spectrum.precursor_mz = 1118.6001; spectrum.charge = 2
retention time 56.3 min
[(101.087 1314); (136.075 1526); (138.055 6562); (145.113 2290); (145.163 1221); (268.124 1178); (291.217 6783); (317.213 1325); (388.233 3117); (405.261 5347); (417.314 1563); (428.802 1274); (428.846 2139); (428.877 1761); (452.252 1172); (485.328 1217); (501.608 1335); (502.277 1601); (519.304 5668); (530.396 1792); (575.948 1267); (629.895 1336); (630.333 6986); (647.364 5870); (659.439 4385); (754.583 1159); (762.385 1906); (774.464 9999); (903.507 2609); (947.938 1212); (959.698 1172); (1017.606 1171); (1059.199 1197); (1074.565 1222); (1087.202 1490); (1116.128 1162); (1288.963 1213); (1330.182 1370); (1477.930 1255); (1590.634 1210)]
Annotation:
291.217 → y1 +K[+144.1021]
405.261 → y2 +N
519.304 → y3 +N
647.364 → y4 +Q
762.385 → y5 +D
417.314 → b1 +[+144.1021]-K[+144.1021]
530.396 → b2 +L
659.439 → b3 +E
774.464 → b4 +D
903.507 → b5 +E
388.233 → y2-NH3
502.277 → y3-NH3
630.333 → y4-NH3
Peptide candidates:
1) [+144.1021]-K[+144.1021]LEDEILVMDDQNNK[+144.1021]	0.99
Modifications: an iTRAQ 4-plex tag on the N-terminus, an iTRAQ 4-plex tag on K1 and an iTRAQ 4-plex tag on K15
Monoisotopic mass: 2235.1782 Da
Precursor mass error: +3.3 ppm
Backbone bonds with an ion: 10 of 14
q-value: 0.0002
Protein match: Myosin-11 (MYH11, P35749)
Location: 982-996
Observed mass: 2235.186 Da
Order not shown by the fragments: I6-D10

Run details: The sample analysed here came from Homo sapiens. Digested with trypsin. Instrument and fragmentation method: LTQ Orbitrap, HCD.